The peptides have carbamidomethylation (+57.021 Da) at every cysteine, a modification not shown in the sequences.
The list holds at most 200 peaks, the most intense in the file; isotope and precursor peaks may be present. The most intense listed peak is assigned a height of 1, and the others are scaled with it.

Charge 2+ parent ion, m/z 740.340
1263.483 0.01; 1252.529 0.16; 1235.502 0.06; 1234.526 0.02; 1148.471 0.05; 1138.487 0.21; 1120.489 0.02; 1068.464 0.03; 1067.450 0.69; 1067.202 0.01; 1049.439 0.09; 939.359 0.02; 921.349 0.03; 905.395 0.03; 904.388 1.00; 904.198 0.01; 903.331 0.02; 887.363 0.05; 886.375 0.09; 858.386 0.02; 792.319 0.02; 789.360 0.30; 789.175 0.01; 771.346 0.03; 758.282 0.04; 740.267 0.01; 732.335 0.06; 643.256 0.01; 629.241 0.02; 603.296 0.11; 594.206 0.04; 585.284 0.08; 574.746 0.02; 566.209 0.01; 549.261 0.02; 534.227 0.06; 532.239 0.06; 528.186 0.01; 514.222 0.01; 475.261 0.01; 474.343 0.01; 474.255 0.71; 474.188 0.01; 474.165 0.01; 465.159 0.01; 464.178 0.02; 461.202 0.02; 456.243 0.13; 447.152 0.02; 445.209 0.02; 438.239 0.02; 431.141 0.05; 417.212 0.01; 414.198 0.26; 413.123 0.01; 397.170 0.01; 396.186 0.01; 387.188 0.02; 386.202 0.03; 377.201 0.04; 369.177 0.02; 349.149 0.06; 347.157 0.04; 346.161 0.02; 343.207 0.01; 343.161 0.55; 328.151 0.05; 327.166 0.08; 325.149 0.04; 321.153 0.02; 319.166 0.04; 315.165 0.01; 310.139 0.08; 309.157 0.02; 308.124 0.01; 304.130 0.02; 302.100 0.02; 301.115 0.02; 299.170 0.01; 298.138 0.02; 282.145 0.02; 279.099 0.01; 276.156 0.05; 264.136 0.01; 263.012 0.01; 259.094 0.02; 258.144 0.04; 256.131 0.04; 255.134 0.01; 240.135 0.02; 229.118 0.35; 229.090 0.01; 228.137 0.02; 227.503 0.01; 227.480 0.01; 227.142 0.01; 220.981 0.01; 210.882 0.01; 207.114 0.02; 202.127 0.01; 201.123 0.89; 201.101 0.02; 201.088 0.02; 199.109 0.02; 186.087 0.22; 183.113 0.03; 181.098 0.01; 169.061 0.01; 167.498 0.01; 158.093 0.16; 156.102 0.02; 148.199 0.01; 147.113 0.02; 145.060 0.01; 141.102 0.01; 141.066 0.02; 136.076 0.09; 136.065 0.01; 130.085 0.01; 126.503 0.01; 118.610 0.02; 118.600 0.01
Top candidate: DINAYNGEEPTEK
Confidence: 0.90
Competing matches: none found
Modifications: none; Theoretical neutral mass: 1478.6525 Da; Share of listed intensity explained: 56%; Bonds covered: 10 of 12; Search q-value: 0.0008; Taxon: Bos taurus; Order not shown by the fragments: D1-I2, Y5-N6
Ions assigned:
| m/z | ion |
|---|---|
| 201.123 | a2 |
| 474.255 | y4 |
| 343.161 | b3 |
| 229.118 | b2 |
| 789.360 | y7 |
| 414.198 | b4 |
| 186.087 | int(NA) |
| 158.093 | int(NA-CO) |
| 456.243 | y4-H2O |
| 603.296 | y5 |
| 136.076 | imm Y |
| 1049.439 | y9-NH3 |
| 886.375 | y8-NH3 |
| 585.284 | y5-H2O |
| 310.139 | int(EPT-H2O) |
| 349.149 | int(NAY) |
| 732.335 | y6 |
| 276.156 | y2 |
| 328.151 | int(EPT) |
| 258.144 | y2-H2O |
| 377.201 | y3 |
| 325.149 | b3-H2O |
| 386.202 | a4 |
| 771.346 | y7-H2O |
| 464.178 | int(YNGE) |
| 301.115 | int(NGE) |
| 199.109 | int(PT) |
| 147.113 | y1 |
| 1120.489 | y10-NH3 |
| 1234.526 | y11-NH3 |
| 259.094 | int(EE) |
| 299.170 | int(INA) |
| 475.261 | y4+i |
| 397.170 | b4-NH3 |
| 396.186 | b4-H2O |
| 202.127 | a2+i |
| 130.085 | y1-NH3 |
| 181.098 | int(PT-H2O) |
| 315.165 | a3 |

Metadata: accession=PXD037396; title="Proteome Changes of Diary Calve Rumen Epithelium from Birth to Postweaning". This one is from Bos taurus. Sample conditions: strain: Holstein; material: rumen epithelium. Enzyme used for proteolysis: trypsin. Mass spectrometer: Q Exactive HF. Fragmentation method: HCD.